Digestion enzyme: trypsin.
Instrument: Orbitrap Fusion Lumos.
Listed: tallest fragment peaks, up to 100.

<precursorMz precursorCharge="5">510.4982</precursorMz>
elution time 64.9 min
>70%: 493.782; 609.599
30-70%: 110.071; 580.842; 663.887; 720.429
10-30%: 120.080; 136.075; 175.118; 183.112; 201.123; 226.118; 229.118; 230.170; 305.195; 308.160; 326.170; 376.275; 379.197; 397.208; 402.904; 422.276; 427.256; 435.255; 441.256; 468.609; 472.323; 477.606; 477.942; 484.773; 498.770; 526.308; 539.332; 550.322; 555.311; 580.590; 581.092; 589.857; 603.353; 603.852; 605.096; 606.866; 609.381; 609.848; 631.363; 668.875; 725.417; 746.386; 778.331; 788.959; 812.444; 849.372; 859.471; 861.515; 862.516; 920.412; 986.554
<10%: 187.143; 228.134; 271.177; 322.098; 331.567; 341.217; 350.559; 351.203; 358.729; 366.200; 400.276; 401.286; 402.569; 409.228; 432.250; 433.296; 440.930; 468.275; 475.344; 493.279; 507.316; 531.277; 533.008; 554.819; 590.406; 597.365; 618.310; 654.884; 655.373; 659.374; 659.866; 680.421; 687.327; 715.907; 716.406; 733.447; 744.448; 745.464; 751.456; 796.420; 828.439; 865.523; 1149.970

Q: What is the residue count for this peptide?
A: Number of residues: 18.

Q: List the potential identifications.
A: LDSGK(tmt)ELHINLIPNK(tmt)QDR
Confidence: 0.99

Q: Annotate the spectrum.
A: {"493.782": "y6^2+", "720.429": "y10^2+", "663.887": "y9^2+", "110.071": "Imm-H", "175.118": "y1", "668.875": "b10^2+", "725.417": "b11^2+", "526.308": "y11^3+", "986.554": "y6", "230.170": "intact tag", "788.959": "y11^2+", "555.311": "b8^2+", "606.866": "y8^2+", "484.773": "y6-H2O^2+", "550.322": "y7^2+", "859.471": "b6", "631.363": "int(SGK(tmt)E)", "229.118": "b2", "201.123": "a2", "812.444": "int(PNK(tmt)QD)", "716.406": "b11-H2O^2+", "659.866": "b10-H2O^2+", "493.279": "int(ELHI)", "341.217": "int(INL)", "655.373": "y9-NH3^2+", "654.884": "y9-H2O^2+"}

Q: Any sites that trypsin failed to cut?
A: 2: after K5 and K15.